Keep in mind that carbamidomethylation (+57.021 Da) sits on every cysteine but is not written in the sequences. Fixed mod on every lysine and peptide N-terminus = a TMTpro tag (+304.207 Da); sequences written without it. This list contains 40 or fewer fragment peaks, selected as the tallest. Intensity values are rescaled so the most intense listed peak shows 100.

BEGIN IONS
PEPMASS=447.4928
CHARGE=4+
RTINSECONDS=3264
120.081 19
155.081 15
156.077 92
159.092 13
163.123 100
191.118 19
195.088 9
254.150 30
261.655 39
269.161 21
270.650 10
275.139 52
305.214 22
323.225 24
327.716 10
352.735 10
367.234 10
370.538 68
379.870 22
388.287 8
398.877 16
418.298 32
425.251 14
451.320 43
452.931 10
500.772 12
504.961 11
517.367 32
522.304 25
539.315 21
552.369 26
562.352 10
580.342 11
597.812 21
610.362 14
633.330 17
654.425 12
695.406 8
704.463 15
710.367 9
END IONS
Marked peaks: 155.08 is int PG | 156.08 is y1 | 159.09 is immonium W | 195.09 is int HG | 254.15 is int PGV | 261.66 is y5^2+ | 269.16 is y2 | 305.21 is cleaved tag | 327.72 is b3^2+ | 367.23 is int PGVI | 379.87 is b6^3+ | 398.88 is b7^3+ | 418.30 is b1 | 425.25 is y4 | 500.77 is b5^2+ | 517.37 is b2 | 522.30 is y5 | 597.81 is b7^2+ | 633.33 is b8^2+ | 654.43 is b3 | 710.37 is b10^2+
Putative peptide: LVHWCHGAPGVIH
Est. probability: 99%
Modified residues: only the fixed ones; Mass error: -0.0 ppm; Explained intensity: 50%; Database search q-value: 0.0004; Protein: LanC-like protein 2 (Lancl2, Q9JJK2); Residues: 317-329; Precursor neutral mass: 1785.942 Da; Cleavage: one end was not made by the enzyme

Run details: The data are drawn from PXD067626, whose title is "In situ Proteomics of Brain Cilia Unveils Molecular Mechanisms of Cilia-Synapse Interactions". The sample comes from Mus musculus. Recorded for this sample: extract: streptavidin-enriched biotinylated proteins; fraction: fraction 10. Peptides were produced with trypsin as the protease. Fragmentation by HCD.